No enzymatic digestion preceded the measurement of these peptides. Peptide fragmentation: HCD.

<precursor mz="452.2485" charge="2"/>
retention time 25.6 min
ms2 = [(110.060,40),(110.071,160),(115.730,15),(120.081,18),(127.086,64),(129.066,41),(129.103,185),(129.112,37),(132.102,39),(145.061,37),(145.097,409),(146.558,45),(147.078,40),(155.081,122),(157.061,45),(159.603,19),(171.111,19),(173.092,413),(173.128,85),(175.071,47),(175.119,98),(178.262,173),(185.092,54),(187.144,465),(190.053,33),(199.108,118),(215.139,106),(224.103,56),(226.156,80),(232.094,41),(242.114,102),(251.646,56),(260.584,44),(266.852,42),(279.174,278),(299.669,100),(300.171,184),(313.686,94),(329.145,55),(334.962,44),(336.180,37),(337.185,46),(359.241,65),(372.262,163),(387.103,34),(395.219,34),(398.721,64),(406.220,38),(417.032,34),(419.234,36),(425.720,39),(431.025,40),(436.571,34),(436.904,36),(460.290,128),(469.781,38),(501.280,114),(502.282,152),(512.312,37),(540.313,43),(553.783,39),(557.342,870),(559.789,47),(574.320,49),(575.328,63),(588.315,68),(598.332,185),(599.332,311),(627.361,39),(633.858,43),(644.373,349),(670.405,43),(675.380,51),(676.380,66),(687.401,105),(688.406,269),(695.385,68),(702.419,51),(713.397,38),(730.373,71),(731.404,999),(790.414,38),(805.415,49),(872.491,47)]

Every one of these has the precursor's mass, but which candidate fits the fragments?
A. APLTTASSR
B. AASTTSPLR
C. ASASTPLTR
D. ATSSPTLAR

D fits best. For the b and y ions, the match counts are 1 for A, 1 for B, 1 for C and 8 for D.

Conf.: confident
Annotated peaks: 129.112 = Imm-R | 145.097 = a2 | 147.078 = int SS-CO | 155.081 = b2-H2O | 157.061 = int SS-H2O | 171.111 = int PT-CO | 173.092 = b2 | 175.071 = int SS | 175.119 = y1 | 185.092 = int SP | 187.144 = int TL-CO | 199.108 = int PT | 215.139 = int TL | 242.114 = b3-H2O | 279.174 = y5^2 | 313.686 = y6-H2O^2 | 329.145 = b4-H2O | 359.241 = y3 | 460.290 = y4 | 540.313 = y5-NH3 | 557.342 = y5 | 644.373 = y6 | 713.397 = y7-H2O | 731.404 = y7